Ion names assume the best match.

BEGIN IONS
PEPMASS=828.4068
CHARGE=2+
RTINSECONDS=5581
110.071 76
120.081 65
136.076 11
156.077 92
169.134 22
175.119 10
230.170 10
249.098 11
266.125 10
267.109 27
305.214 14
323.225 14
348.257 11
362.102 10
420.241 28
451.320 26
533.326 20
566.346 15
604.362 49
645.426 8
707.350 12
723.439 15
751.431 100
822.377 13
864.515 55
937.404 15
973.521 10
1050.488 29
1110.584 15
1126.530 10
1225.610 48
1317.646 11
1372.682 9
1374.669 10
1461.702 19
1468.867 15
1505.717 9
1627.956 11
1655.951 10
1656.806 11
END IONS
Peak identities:
ion	m/z
y1 +H	156.077
b1 +(tmtpro)-D	420.241
b2 +I	533.326
b3 +A	604.362
b4 +F	751.431
b5 +I	864.515
b7 +MD	1110.584
b8 +D	1225.610
b9 +F	1372.682
y2-H2O	266.125
y2-NH3	267.109
a4	723.439
internal MDD	362.102
imm(H)	110.071
imm(F)	120.081
cleaved tag	305.214
Matches: {"(tmtpro)-DIAFIMDDFQH": "99%"}
PTMs: a TMTpro tag on the N-terminus
Explained intensity: 66%
Backbone bonds with an ion: 9 of 10
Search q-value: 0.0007
Protein match: Protein piccolo (Pclo, Q9JKS6)
Peptide ends: one end was not made by the enzyme

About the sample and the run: The sample originates from Rattus norvegicus. The sample: material: hippocampus; time: aged (70 weeks old at start); tmt mix: ethanol gavage and water gavage rats; fraction: 21. Protease used: trypsin. Acquired on Q Exactive HF.